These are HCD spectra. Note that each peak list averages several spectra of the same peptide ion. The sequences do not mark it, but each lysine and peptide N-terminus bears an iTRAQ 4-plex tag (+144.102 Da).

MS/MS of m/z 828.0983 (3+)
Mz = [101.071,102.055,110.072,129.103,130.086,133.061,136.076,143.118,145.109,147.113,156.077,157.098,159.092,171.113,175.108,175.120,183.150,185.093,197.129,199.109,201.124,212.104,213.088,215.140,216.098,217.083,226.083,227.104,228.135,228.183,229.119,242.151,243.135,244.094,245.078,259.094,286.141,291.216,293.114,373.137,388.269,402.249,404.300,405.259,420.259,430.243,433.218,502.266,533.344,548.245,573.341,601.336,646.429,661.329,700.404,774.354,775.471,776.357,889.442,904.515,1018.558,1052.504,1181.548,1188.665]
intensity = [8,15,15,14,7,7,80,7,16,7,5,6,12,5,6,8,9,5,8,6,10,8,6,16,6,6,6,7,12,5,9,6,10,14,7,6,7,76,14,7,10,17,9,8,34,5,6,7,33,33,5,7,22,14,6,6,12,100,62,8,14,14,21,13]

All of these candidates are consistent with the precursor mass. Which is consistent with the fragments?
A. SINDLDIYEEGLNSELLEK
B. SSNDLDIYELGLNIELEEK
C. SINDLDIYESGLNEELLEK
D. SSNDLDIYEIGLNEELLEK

Answer: D
Matches (b and y ions) = 5 for A, 12 for B, 8 for C and 15 for D.

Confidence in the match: very high
Ions assigned:
ion	m/z
immonium E	102.055
immonium Y	136.076
internal IG-CO	143.118
intact tag	145.109
internal IG	171.113
internal DL-CO	201.124
internal EI-CO	215.140
internal NE-CO	216.098
internal NE-H2O	226.083
internal LN	228.135
internal DL	229.119
internal EI	243.135
internal NE	244.094
internal EE	259.094
y1	291.216
internal YE	293.114
internal NEE	373.137
y2-H2O	402.249
y2	420.259
b3	433.218
y3	533.344
b4	548.245
y4	646.429
b5	661.329
y5	775.471
b6	776.357
b7	889.442
y6	904.515
y7	1018.558
b8	1052.504
b9	1181.548
y9	1188.665